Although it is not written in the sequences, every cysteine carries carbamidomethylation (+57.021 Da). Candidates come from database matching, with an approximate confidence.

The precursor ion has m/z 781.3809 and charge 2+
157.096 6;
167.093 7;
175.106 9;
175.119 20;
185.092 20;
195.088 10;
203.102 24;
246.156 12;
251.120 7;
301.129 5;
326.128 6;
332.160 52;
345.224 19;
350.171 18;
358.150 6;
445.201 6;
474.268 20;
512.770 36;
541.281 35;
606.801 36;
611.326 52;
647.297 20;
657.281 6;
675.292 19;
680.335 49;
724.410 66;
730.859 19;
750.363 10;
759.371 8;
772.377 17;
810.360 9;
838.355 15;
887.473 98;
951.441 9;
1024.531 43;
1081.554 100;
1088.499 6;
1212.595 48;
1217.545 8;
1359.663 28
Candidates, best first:
* TTFMGHYLHEVAR 99%
Mods: none; Precursor error: -2.2 ppm; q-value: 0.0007; Protein: Albumin (Alb, P07724); Protein positions: 156-168; Observed mass: 1560.747 Da; Peptide ends: one end was not made by the enzyme
What each peak is:
157.096 6 unassigned;
167.093 7 int(GH-CO);
175.106 9 a(2);
175.119 20 y(1);
185.092 20 b(2)-H2O;
195.088 10 int(GH);
203.102 24 b(2);
246.156 12 y(2);
251.120 7 unassigned;
301.129 5 int(HY);
326.128 6 int(MGH);
332.160 52 b(3)-H2O;
345.224 19 y(3);
350.171 18 b(3);
358.150 6 int(GHY);
445.201 6 unassigned;
474.268 20 y(4);
512.770 36 y(8)²⁺;
541.281 35 y(9)²⁺;
606.801 36 y(10)²⁺;
611.326 52 y(5);
647.297 20 a(6);
657.281 6 b(6)-H2O;
675.292 19 b(6);
680.335 49 y(11)²⁺;
724.410 66 y(6);
730.859 19 y(12)²⁺;
750.363 10 unassigned;
759.371 8 unassigned;
772.377 17 precursor-H2O²⁺;
810.360 9 a(7);
838.355 15 b(7);
887.473 98 y(7);
951.441 9 b(8);
1024.531 43 y(8);
1081.554 100 y(9);
1088.499 6 b(9);
1212.595 48 y(10);
1217.545 8 b(10);
1359.663 28 y(11)

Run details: Origin (species): Mus musculus. Sample details: genotype: wild type; material: platelet releasate; treatment: thrombin 0.5 U/ml; time: 5 min; sex: male. The digest was prepared with trypsin. Acquired on Q Exactive HF with HCD.